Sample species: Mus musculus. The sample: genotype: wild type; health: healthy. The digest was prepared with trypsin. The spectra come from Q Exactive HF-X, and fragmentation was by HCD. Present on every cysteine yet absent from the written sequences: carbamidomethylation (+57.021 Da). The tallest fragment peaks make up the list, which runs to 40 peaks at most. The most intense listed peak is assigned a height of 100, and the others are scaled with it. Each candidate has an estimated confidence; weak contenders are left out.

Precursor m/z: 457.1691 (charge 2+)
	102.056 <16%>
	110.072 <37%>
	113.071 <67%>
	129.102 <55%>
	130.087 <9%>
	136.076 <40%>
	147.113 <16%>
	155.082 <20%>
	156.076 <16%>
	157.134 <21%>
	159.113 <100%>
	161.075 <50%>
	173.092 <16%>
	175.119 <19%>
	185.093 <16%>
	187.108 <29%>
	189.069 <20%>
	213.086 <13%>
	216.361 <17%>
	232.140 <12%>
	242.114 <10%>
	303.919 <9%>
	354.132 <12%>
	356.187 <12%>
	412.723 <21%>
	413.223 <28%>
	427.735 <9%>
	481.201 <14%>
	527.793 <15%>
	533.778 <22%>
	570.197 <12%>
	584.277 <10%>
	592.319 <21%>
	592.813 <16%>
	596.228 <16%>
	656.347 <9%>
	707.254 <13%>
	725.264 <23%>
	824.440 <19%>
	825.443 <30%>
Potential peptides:
#1 GMEDMGHH | 0.98
Matched intensity: 24%; Cleavages seen: 4 of 7; Measured neutral mass: 912.324 Da; Specificity: one end was not made by the enzyme; Residues the ladder does not order: G1-M2, M5-H7
Explained peaks:
102.056: immonium E
110.072: immonium H
156.076: y1
161.075: a2
189.069: b2
354.132: y6-H2O^2
481.201: y4
596.228: y5
707.254: y6-H2O
725.264: y6